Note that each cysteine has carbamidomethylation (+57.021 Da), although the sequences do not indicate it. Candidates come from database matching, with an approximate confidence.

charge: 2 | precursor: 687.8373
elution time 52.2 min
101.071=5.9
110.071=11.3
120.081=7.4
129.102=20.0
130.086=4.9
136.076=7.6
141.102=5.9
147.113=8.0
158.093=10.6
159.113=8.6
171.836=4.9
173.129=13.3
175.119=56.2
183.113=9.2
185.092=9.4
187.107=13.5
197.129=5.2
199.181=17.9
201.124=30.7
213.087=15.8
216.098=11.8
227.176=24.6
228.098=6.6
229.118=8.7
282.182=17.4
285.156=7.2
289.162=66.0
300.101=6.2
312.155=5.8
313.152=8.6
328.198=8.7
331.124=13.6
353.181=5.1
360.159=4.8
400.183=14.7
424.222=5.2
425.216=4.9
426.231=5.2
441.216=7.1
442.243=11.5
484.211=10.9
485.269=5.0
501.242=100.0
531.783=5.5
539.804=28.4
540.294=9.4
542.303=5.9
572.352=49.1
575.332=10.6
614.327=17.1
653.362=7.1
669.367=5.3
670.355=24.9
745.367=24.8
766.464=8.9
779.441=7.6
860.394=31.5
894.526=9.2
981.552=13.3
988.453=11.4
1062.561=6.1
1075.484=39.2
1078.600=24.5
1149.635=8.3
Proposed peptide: LSVSQDMIPDNR
Match probability: 99%
Competing matches: n/a
Mods: none
Molecular formula: C56H95N17O21S
Matched intensity: 54%
Protein: Transcobalamin 1 (TCN1, A0A0B4UD87)
Protein positions: 233-244
Neutral mass: 1373.660 Da
Termini: one end was not made by the enzyme
Residues whose order the peaks leave open: L1-S2, P9-D10
Ions assigned: 501.242 (y4); 289.162 (y2); 175.119 (y1); 1075.484 (y9); 860.394 (y7); 201.124 (b2); 745.367 (y6); 282.182 (b3-H2O); 614.327 (y5); 213.087 (int PD); 331.124 (int SQD); 187.107 (int SV); 173.129 (a2); 216.098 (int SQ); 988.453 (y8); 484.211 (y4-NH3); 158.093 (y1-NH3); 185.092 (int PD-CO); 183.113 (b2-H2O); 159.113 (int SV-CO); 101.071 (imm. Q); 360.159 (int DMI)

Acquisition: The study evaluates automated de novo peptide sequencing as a way to judge whether tandem mass spectra contain peptide spectra and whether a protein sequence database suits a sample from unsequenced species or mixed communities. Various samples were analysed, including human cells, nematodes, insects, cave bear bone, fish hydrogel and glacial silt; this run is the ampullae of Lorenzini hydrogel from a little skate. Conditions of this sample: organism: Leucoraja erinacea (little skate); material: ampullae of Lorenzini hydrogel; extract: tryptic digest, MCX solid phase extraction. Digestion: trypsin. The technique used to fragment the peptides was HCD.